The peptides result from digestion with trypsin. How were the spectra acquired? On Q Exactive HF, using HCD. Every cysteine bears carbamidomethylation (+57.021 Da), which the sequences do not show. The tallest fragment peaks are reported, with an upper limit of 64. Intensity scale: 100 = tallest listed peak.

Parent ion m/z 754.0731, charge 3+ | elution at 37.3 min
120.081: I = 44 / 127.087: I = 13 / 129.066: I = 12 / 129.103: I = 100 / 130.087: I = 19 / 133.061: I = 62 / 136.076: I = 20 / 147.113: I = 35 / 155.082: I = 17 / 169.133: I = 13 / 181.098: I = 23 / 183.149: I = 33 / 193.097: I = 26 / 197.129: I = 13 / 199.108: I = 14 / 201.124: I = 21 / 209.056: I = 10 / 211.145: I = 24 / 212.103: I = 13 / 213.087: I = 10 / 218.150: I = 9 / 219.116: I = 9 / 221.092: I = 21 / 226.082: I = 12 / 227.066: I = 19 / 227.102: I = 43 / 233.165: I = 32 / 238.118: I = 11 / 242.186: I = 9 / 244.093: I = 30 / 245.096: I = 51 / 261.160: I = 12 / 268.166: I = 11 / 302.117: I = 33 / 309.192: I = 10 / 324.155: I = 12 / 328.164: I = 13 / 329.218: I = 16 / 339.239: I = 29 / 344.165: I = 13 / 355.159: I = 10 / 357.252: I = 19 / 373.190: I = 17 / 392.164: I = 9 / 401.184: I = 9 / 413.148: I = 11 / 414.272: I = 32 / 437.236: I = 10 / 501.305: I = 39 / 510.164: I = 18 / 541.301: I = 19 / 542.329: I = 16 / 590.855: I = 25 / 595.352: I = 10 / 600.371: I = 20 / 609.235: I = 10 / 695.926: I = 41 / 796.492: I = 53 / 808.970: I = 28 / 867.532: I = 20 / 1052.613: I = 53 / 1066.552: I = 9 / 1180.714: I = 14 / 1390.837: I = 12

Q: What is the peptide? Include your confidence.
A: DQGPM[Oxidation]VPEPLKGQAPVVSGPLK (prob. 0.99)

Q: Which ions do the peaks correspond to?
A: y1-H2O at 129.103, y1-NH3 at 130.087, y1 at 147.113, b2-H2O at 226.082, b2-NH3 at 227.066, y2-H2O at 242.186, b2 at 244.093, internal APV at 268.166, internal GPM[Oxidation] at 302.117, internal PEP at 324.155, y3-H2O at 339.239, internal PM[Oxidation]V at 344.165, y3 at 357.252, internal GPM[Oxidation]V at 401.184, y4 at 414.272, y5 at 501.305, y12++ at 590.855, y6 at 600.371, y14++ at 695.926, y8 at 796.492, y16++ at 808.970, y9 at 867.532, y11 at 1052.613, y12 at 1180.714, y14 at 1390.837

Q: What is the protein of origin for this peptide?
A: Microtubule associated protein 6 (MAP6, A0ABI7ZTN6), residues 486 to 507.

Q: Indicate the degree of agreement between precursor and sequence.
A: Computed m/z 754.0717, giving +1.8 ppm error.

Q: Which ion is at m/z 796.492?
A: m/z 796.492 = y8; the last 8 residues (PVVSGPLK), charge 1+.